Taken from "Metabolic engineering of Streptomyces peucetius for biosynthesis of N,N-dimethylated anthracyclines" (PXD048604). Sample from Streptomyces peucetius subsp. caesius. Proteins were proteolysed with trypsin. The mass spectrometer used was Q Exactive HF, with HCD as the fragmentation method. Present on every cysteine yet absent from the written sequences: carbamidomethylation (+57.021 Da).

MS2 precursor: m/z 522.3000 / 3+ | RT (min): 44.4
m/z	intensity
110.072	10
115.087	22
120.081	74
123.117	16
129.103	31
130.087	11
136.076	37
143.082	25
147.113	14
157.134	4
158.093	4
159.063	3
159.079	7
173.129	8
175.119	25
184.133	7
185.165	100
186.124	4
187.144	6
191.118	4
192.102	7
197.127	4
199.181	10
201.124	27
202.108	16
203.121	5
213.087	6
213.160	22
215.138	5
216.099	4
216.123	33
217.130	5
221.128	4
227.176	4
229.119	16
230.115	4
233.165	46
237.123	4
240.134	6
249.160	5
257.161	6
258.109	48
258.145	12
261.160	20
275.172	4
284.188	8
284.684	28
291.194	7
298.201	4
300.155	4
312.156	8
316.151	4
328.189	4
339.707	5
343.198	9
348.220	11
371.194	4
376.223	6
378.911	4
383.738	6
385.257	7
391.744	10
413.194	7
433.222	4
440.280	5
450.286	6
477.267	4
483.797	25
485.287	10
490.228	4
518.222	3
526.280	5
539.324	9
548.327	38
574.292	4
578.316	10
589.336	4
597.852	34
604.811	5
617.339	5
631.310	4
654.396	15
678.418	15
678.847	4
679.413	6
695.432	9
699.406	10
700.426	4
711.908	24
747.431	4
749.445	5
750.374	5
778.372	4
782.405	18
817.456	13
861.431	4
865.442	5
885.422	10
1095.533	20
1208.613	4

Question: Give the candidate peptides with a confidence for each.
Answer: {"AADLVESLAPGRPLR": 0.99}

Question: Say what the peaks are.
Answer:
175.119 → y1
385.257 → y3
695.432 → y6
348.220 → y6^2
383.738 → y7^2
440.280 → y8^2
483.797 → y9^2
597.852 → y11^2
654.396 → y12^2
711.908 → y13^2
747.431 → y14^2
143.082 → b2
258.109 → b3
371.194 → b4
158.093 → y1-17
339.707 → y6-17^2
749.445 → y7-17
589.336 → y11-17^2
115.087 → a2
230.115 → a3
343.198 → a4
300.155 → ADL internal
316.151 → VES internal
328.189 → DLV internal

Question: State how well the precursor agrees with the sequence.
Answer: The m/z should be 522.2984 in theory, so the error is +3.1 ppm.

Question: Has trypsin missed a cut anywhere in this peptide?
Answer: Zero.